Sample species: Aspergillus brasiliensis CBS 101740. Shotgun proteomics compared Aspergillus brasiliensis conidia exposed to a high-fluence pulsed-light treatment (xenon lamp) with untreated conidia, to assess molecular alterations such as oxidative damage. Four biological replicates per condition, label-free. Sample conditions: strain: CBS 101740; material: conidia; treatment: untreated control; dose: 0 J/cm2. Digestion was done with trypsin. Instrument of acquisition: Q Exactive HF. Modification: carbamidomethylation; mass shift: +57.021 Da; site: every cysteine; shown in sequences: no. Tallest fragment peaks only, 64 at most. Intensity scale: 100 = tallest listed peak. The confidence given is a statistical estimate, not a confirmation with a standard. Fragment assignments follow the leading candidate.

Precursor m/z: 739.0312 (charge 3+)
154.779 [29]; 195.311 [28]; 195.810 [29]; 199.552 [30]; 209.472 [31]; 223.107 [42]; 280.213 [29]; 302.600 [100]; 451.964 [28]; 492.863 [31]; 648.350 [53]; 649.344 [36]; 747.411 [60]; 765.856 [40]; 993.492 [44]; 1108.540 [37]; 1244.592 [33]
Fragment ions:
- 648.350: y5
- 747.411: y6
- 993.492: y8
- 1244.592: y10
Possible identities:
- KLEDLSPSTHNMDVPNVYR [uncertain, 60%]